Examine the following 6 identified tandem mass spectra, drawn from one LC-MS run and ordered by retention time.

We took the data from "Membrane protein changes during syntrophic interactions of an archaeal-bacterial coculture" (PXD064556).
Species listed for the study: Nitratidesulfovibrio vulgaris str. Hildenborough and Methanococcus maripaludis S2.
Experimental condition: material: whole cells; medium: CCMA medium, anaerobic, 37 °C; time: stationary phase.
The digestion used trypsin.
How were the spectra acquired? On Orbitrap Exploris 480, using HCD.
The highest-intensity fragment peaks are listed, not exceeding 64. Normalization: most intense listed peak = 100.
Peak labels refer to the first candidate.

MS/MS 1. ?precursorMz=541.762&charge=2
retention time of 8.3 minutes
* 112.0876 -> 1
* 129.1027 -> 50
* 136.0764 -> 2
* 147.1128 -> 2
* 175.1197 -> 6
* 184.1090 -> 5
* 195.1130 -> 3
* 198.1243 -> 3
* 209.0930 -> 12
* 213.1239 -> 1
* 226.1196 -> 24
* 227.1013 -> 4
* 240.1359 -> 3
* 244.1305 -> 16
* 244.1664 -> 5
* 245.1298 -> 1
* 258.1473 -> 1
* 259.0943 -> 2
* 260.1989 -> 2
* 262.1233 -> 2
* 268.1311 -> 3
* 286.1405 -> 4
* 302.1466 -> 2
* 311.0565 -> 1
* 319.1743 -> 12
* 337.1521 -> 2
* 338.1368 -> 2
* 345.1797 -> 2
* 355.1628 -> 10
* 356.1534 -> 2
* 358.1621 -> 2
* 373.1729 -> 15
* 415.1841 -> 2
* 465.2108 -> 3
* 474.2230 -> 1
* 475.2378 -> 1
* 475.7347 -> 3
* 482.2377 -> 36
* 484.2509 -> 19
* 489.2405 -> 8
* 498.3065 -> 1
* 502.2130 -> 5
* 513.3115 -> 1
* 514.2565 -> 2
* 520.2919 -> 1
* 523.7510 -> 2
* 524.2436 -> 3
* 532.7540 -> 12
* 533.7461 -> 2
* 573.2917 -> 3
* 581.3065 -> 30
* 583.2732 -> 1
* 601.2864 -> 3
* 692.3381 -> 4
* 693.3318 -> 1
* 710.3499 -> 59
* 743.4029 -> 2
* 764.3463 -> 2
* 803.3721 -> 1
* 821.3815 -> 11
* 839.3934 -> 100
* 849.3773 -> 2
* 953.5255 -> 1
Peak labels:
112.0876  imm R-NH3
136.0764  imm Y
175.1197  y1
226.1196  b2-H2O
227.1013  b2-NH3
240.1359  internal KE-H2O
244.1305  b2
258.1473  internal KE
259.0943  internal EE
302.1466  y3-NH3
319.1743  y3
345.1797  a3
355.1628  b3-H2O
358.1621  internal EEV
373.1729  b3
465.2108  y4-NH3
474.2230  a4
475.2378  y8-H2O²⁺
475.7347  y8-NH3²⁺
482.2377  y4
484.2509  y8²⁺
502.2130  b4
532.7540  precursor-H2O²⁺
573.2917  a5
581.3065  y5
583.2732  b5-H2O
601.2864  b5
692.3381  y6-H2O
710.3499  y6
764.3463  b6
839.3934  y7
Proposed peptides: {"DKEEVYGSR": "secure, 99%"}
Modified residues: none
Molecular formula: C45H71N13O18
Calculated monoisotopic mass: 1081.5040 Da
Explained intensity: 74%
Bonds covered: 7 of 8
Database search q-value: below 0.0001
Order not fixed by the main ion series: G7-S8

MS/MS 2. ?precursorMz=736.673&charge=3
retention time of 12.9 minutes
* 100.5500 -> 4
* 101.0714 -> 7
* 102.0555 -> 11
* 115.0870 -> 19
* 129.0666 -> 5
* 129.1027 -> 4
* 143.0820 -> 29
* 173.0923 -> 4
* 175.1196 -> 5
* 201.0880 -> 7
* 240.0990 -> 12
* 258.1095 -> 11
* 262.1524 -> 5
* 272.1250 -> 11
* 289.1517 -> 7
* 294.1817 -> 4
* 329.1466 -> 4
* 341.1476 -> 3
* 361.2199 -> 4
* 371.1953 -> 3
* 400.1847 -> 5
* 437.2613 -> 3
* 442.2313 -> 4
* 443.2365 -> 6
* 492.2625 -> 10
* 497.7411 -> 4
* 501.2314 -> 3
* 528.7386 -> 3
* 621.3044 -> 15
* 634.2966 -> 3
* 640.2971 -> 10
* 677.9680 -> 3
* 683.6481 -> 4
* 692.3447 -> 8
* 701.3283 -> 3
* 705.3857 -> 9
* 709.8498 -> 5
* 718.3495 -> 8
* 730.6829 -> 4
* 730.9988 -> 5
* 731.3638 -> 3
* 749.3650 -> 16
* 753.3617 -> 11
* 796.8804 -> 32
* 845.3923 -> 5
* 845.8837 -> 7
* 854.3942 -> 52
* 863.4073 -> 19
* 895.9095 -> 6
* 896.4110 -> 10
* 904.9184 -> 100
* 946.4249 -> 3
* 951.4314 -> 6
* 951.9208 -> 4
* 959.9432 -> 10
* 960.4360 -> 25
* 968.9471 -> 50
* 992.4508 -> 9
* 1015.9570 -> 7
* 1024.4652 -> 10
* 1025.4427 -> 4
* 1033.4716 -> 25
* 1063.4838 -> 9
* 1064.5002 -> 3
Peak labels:
101.0714  imm Q
102.0555  imm E
115.0870  a2
129.0666  internal GA
143.0820  b2
173.0923  internal AE-CO
175.1196  y1
201.0880  internal AE
240.0990  internal EQ-H2O
258.1095  internal EQ
262.1524  y2
272.1250  b3
329.1466  internal AEQ
361.2199  y3
400.1847  b4
443.2365  internal SRAQ
492.2625  y4
501.2314  b5
621.3044  y5
692.3447  y6
701.3283  y13-NH3²⁺
709.8498  y13²⁺
730.9988  precursor-NH3³⁺
749.3650  y7
753.3617  y14²⁺
796.8804  y15²⁺
845.3923  y8-H2O
845.8837  y16-NH3²⁺
854.3942  y16²⁺
863.4073  y8
895.9095  y17-H2O²⁺
896.4110  y17-NH3²⁺
904.9184  y17²⁺
946.4249  b9
959.9432  y18-H2O²⁺
960.4360  y18-NH3²⁺
968.9471  y18²⁺
992.4508  y9
1024.4652  y19-H2O²⁺
1033.4716  y19²⁺
1063.4838  y10
Proposed peptides: {"AAEQTDSSRAQAENGAEMVSR": "secure, 99%"}
Modified residues: none
Molecular formula: C85H142N30O37S
Calculated monoisotopic mass: 2206.9873 Da
Explained intensity: 85%
Bonds covered: 18 of 20
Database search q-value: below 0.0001
Order not fixed by the main ion series: A10-Q11

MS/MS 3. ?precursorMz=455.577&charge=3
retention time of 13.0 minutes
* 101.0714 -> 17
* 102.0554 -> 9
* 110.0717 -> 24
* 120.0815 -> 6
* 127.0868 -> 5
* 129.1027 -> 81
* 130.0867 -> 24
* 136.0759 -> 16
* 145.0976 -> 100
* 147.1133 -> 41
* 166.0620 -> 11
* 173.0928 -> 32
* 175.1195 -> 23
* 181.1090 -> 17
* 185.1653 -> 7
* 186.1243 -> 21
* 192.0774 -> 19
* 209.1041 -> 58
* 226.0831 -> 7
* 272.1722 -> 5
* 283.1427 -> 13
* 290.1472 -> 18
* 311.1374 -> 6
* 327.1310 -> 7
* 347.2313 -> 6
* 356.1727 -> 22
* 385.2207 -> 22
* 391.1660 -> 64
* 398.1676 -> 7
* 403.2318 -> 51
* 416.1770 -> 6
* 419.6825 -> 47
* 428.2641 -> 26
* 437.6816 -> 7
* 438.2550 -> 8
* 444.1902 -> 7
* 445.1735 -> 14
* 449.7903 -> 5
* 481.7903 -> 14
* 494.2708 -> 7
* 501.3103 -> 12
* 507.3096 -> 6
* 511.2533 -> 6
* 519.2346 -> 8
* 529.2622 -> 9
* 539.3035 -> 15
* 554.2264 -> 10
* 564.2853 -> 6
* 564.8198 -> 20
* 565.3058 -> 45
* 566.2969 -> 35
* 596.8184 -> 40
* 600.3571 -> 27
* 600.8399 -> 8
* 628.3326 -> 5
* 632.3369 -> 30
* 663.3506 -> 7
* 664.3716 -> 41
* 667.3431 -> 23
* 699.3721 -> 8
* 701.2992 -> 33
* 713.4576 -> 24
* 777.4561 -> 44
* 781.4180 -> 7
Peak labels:
129.1027  y1-H2O
130.0867  y1-NH3
145.0976  a2
147.1133  y1
173.0928  b2
347.2313  y3
416.1770  internal DDGK
449.7903  y9-CH4SO²⁺
481.7903  y9²⁺
494.2708  y4
539.3035  y10²⁺
564.8198  y11-CH4SO²⁺
565.3058  y5
596.8184  y11²⁺
632.3369  y12²⁺
664.3716  y6
713.4576  y7-CH4SO
777.4561  y7
Proposed peptides: {"TADDGKLVAM[+15.9949]TVK": "secure, 99%"}
Modified residues: oxidation on M10
Molecular formula: C57H101N15O21S
Calculated monoisotopic mass: 1363.7017 Da
Explained intensity: 43%
Bonds covered: 10 of 12
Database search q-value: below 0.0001
Order not fixed by the main ion series: G5-K6, T11-V12

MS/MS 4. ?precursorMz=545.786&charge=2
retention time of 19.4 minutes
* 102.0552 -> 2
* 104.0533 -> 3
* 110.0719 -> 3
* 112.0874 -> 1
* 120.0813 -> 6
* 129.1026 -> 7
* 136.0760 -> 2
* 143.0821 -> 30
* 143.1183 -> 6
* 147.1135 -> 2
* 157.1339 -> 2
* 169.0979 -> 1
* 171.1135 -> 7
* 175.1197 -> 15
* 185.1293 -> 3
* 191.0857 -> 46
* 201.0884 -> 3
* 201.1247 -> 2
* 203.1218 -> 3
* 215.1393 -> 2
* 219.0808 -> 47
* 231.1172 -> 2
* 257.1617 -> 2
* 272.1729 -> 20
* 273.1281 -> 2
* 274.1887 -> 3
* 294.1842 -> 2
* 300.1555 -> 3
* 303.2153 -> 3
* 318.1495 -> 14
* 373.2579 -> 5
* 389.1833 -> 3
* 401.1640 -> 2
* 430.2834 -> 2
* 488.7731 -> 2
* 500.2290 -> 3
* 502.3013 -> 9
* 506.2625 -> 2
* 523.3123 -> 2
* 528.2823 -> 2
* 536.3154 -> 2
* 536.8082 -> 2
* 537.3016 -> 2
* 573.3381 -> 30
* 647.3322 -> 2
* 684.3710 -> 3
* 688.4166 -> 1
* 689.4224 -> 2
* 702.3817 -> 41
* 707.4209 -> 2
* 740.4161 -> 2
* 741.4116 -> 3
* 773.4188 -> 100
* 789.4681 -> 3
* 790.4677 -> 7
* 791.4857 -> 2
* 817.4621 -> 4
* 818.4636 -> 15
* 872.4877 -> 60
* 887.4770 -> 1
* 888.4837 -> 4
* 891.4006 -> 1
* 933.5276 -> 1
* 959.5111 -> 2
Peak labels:
102.0552  imm E
104.0533  imm M
112.0874  imm R-NH3
143.1183  internal VA-CO
171.1135  internal VA
175.1197  y1
191.0857  a2
201.0884  internal AE
203.1218  internal MV-CO
219.0808  b2
231.1172  internal MV
257.1617  y2-NH3
274.1887  y2
300.1555  internal VAE
318.1495  b3
373.2579  y3
389.1833  b4
502.3013  y4
573.3381  y5
684.3710  y6-H2O
702.3817  y6
773.4188  y7
872.4877  y8
Proposed peptides: {"SMVAEAEVVR": "secure, 99%"}
Modified residues: none
Molecular formula: C45H79N13O16S
Calculated monoisotopic mass: 1089.5488 Da
Explained intensity: 72%
Bonds covered: 8 of 9
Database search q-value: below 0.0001
Order not fixed by the main ion series: S1-M2

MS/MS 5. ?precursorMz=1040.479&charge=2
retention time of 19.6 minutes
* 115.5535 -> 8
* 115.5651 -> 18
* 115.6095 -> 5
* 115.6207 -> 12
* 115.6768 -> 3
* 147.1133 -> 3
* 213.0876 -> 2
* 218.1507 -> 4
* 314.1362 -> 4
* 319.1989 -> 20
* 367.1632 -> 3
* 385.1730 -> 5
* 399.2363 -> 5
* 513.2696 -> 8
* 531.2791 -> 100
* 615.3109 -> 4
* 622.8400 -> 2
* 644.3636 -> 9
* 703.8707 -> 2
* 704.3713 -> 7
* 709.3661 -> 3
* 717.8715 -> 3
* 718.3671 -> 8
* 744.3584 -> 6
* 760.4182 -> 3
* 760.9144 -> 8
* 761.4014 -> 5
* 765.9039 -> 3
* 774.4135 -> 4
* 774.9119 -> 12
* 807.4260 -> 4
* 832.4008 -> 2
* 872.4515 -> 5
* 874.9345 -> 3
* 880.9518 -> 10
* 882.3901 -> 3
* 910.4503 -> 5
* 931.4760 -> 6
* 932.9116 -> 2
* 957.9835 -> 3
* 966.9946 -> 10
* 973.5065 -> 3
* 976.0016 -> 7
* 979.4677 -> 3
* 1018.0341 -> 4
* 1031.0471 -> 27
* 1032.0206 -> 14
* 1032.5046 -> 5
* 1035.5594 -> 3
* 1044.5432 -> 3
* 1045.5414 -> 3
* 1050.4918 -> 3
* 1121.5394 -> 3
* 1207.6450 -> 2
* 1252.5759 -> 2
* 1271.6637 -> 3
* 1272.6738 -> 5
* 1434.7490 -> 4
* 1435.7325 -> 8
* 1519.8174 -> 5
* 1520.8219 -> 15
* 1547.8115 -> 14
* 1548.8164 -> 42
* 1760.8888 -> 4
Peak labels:
832.4008  y8
882.3901  y16²⁺
932.9116  y17²⁺
979.4677  y9
1032.5046  y10-H2O
1050.4918  y10
1121.5394  y11
1252.5759  y12
Proposed peptides: {"SKTHENMMAAFAGESQANR": "probable, 90%"}
Modified residues: none
Molecular formula: C84H134N28O30S2
Calculated monoisotopic mass: 2078.9262 Da
Explained intensity: 5%
Bonds covered: 7 of 18
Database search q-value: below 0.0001
Order not fixed by the main ion series: S1-K2, H4-M7, A12-R19
Probably mixed in: RLESEEKTAGGLYIPDTAK [z=2] - y1 147.1133, y2 218.1507, y3 319.1989, b3 399.2363, y5 531.2791, b5 615.3109, y6 644.3636, b6 744.3584, y7 807.4260, b7 872.4515, b8 973.5065, b9 1044.5432, b12 1271.6637, b14 1547.8115

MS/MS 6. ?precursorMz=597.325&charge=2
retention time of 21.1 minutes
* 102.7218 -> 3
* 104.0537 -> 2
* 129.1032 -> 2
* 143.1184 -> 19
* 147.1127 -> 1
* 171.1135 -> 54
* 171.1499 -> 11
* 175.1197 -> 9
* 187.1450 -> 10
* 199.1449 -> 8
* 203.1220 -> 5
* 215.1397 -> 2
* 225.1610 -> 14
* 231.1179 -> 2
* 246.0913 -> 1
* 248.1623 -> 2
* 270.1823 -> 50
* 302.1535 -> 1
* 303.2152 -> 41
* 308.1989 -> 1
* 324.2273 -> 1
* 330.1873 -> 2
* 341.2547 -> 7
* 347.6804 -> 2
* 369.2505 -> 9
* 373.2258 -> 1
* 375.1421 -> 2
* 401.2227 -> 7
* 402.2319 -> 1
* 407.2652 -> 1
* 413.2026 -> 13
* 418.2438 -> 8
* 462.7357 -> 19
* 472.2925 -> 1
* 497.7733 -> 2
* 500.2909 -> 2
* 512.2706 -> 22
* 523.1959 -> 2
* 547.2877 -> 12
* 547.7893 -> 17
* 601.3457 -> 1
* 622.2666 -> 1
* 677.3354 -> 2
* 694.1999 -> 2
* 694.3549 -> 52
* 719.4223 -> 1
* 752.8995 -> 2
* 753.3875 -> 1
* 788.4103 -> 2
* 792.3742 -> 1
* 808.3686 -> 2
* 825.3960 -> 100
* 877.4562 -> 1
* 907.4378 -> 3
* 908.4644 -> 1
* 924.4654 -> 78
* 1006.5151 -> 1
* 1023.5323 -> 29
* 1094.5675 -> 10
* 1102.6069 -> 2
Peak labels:
104.0537  imm M
143.1184  a2
171.1135  b2
171.1499  internal VV-CO
175.1197  y1
199.1449  internal VV
203.1220  internal VM-CO
231.1179  internal VM
270.1823  b3
303.2152  y2
330.1873  internal VVM
341.2547  a4
347.6804  y5²⁺
369.2505  b4
401.2227  internal AVVM
413.2026  y6²⁺
418.2438  y3
462.7357  y7²⁺
500.2909  b5
512.2706  y8²⁺
547.2877  y4
547.7893  y9²⁺
694.3549  y5
808.3686  y6-NH3
825.3960  y6
907.4378  y7-NH3
924.4654  y7
1006.5151  y8-NH3
1023.5323  y8
1094.5675  y9
Proposed peptides: {"VAVVMFEDKR": "secure, 99%"}
Modified residues: none
Molecular formula: C53H88N14O15S
Calculated monoisotopic mass: 1192.6274 Da
Explained intensity: 90%
Bonds covered: 9 of 9
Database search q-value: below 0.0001
Order not fixed by the main ion series: none